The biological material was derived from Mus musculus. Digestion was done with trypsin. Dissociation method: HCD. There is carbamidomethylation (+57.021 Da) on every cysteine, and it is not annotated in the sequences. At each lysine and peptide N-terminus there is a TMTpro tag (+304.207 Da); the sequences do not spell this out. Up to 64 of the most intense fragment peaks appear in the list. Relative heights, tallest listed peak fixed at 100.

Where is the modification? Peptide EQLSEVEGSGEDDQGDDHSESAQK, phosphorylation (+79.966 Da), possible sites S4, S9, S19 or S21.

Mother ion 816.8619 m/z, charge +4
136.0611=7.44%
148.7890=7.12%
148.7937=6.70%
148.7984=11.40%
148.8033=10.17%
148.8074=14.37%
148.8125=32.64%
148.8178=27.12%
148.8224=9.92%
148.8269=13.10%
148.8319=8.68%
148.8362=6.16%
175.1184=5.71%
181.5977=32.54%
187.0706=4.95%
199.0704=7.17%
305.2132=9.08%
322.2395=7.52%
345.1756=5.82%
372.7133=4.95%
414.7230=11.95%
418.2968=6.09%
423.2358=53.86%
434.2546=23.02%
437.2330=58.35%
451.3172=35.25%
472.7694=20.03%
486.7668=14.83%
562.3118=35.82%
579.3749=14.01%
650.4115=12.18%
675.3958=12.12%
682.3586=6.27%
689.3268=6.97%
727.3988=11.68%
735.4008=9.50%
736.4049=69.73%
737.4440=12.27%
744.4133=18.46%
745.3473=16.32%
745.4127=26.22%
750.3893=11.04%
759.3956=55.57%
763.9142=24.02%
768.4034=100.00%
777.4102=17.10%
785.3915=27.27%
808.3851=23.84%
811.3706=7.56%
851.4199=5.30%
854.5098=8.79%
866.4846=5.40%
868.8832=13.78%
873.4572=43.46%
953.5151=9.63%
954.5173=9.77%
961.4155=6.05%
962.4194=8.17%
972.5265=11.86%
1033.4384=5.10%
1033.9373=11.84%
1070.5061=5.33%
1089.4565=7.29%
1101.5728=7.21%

The modification sits at S4, so the peptide is EQLS(ph)EVEGSGEDDQGDDHSESAQK. ion(s): y17^2+ at 1033.4384 and b6 at 1070.5061 | fits: S4 | does not fit: S9. Compatible with y10^2+ at 689.3268, y6 at 953.5151 and y15^2+ at 961.4155: S4. Not compatible: S19. The assignment to S4 agrees with y10^2+ at 689.3268, y4 at 737.4440 and y6 at 953.5151, while the assignment to S21 does not.

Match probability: 99%
Interpreted peaks: 451.3172 y1, 579.3749 y2, 650.4115 y3, 737.4440 y4, 866.4846 y5, 953.5151 y6, 689.3268 y10^2+, 961.4155 y15^2+, 1033.4384 y17^2+, 434.2546 b1, 562.3118 b2, 675.3958 b3, 1070.5061 b6, 1089.4565 y18-NH3^2+, 744.4133 b4-H3PO4, 873.4572 b5-H3PO4, 972.5265 b6-H3PO4, 1101.5728 b7-H3PO4, 305.2132 intact tag, 954.5173 y6 iso1, 1033.9373 y17^2+ iso1